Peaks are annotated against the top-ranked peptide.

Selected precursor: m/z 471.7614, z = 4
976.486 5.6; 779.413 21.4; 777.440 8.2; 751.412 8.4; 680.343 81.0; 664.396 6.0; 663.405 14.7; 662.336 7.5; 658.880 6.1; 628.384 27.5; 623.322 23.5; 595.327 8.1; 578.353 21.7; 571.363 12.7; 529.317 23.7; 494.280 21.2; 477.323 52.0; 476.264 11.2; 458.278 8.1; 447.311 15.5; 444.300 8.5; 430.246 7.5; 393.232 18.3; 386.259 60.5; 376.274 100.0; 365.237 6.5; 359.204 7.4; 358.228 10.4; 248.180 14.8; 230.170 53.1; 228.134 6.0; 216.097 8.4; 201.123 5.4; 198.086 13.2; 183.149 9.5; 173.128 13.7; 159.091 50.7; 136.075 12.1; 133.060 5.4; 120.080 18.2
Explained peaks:
- y1, 376.274
- y2, 477.323
- y3, 663.405
- y4, 777.440
- b1, 393.232
- b2, 494.280
- b3, 623.322
- b4, 680.343
- b5, 779.413
- b2-H2O, 476.264
- b4-H2O, 662.336
- b7-H2O, 976.486
- a1, 365.237
- a3, 595.327
- a5, 751.412
- internal SL-CO, 173.128
- internal QS-H2O, 198.086
- internal SL, 201.123
- internal QS, 216.097
- internal VQ, 228.134
- Y immonium, 136.075
- W immonium, 159.091
- tag ion, 230.170
Call: [TMT6plex]-YTEGVQSLNWTK[TMT6plex] 99%
Calculated monoisotopic mass: 1883.0195 Da; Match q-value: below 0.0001; Protein: FACT complex subunit SPT16 (SUPT16H, Q9Y5B9); Species: Homo sapiens; Observed mass: 1883.016 Da; Stretches of unproven order: Q6-L8

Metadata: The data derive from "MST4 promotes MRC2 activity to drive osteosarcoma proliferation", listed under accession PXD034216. Organism(s): Homo sapiens. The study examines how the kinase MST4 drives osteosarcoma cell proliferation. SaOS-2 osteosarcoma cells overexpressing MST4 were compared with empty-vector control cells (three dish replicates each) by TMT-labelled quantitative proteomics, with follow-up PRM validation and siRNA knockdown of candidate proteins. Sample details: strain: SaOS-2; material: osteosarcoma cells; tmt mix: MST4 overexpression and empty vector control, three replicates each. Protease for the digest: trypsin. Fragmentation: HCD; instrument: Orbitrap Fusion.